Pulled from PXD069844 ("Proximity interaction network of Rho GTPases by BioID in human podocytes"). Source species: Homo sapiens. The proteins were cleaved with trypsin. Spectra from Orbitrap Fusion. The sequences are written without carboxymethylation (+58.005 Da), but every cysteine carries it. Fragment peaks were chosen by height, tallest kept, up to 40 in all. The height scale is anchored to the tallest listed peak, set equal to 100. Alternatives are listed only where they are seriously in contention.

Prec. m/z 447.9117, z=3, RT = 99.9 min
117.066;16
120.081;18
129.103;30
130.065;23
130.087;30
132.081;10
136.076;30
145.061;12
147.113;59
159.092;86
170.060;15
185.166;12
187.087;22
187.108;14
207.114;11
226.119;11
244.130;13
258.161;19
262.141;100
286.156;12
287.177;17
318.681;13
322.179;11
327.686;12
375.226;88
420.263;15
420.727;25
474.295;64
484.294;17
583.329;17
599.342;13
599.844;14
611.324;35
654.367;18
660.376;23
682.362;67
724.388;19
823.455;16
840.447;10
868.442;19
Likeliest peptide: KVM(ox)HLQDVEVK
Confidence: 0.60
Not ruled out: other (0.40)
Precursor neutral mass: 1340.713 Da
Annotated peaks:
375.226,y(3)
474.295,y(4)
147.113,y(1)
129.103,y(1)-18
130.087,y(1)-17
868.442,b(7)
286.156,y(5)-18^2